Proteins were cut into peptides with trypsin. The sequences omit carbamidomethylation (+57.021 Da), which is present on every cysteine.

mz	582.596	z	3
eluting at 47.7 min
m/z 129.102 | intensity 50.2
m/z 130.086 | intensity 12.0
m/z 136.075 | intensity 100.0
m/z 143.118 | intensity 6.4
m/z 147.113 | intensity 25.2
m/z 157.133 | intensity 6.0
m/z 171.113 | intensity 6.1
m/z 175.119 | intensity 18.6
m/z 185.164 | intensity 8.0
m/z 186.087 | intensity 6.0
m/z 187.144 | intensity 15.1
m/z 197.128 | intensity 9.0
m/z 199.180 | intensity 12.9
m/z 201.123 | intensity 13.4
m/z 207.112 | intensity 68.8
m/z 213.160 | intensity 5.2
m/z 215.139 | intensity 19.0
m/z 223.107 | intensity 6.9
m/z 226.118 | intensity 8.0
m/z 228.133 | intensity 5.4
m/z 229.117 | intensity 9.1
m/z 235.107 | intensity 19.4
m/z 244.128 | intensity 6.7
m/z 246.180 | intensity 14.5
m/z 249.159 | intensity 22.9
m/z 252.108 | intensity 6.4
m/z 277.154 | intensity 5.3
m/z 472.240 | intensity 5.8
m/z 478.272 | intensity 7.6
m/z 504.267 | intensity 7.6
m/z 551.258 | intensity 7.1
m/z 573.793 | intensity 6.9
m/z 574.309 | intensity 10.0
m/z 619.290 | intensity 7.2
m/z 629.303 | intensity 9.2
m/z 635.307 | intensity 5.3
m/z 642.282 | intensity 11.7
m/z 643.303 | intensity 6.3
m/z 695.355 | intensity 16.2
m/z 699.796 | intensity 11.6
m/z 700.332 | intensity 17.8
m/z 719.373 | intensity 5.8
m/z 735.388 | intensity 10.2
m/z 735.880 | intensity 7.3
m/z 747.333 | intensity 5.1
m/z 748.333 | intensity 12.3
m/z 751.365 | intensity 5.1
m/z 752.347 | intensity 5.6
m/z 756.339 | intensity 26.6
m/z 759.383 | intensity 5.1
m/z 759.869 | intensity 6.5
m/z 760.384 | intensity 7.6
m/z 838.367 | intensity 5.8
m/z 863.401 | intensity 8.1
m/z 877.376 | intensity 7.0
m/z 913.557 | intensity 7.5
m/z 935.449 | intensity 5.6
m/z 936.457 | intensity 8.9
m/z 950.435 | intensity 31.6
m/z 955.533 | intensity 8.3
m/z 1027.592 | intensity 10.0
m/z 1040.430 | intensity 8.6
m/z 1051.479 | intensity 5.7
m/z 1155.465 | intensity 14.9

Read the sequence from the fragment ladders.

A neutral mass of 1744.766 Da follows from the precursor at m/z 582.596 with charge 3+.

The y series goes from the C-terminus, and its starting value is water plus a proton (19.018):
y1 147.113: +128.095 = K
y2 246.180: +99.067 = V
y4 504.267: +258.087 = perhaps E + E
y5 619.290: +115.023 = D
y6 748.333: +129.043 = E
y7 877.376: +129.043 = E
y8 1040.430: +163.054 = Y
y9 1155.465: +115.035 = D
The gap from the last y ion to the whole peptide (MH+) is 590.31, which corresponds to a gap of unknown composition

Together the steps give [gap 590.31]DYEED[gap 258.087]VK, with each open stretch written as its mass.

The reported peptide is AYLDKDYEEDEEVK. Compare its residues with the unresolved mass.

AYLDK weighs 590.306, for the gap of 590.31.
EE weighs 258.085, for the gap of 258.087.
Whole peptide: calculated 1744.768 Da, measured 1744.766.

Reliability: near certain, 99%
Assignments: y1-H2O 129.102 | y1-NH3 130.086 | Imm-Y 136.075 | y1 147.113 | LD-CO internal 201.123 | a2 207.112 | LD internal 229.117 | b2 235.107 | DK internal 244.128 | y2 246.180 | YL-CO internal 249.159 | YL internal 277.154 | LDKD internal 472.240 | y4 504.267 | y5 619.290 | y10^2 642.282 | y11^2 699.796 | y12-H2O^2 747.333 | y6 748.333 | y12^2 756.339 | y7 877.376 | y8 1040.430 | y9 1155.465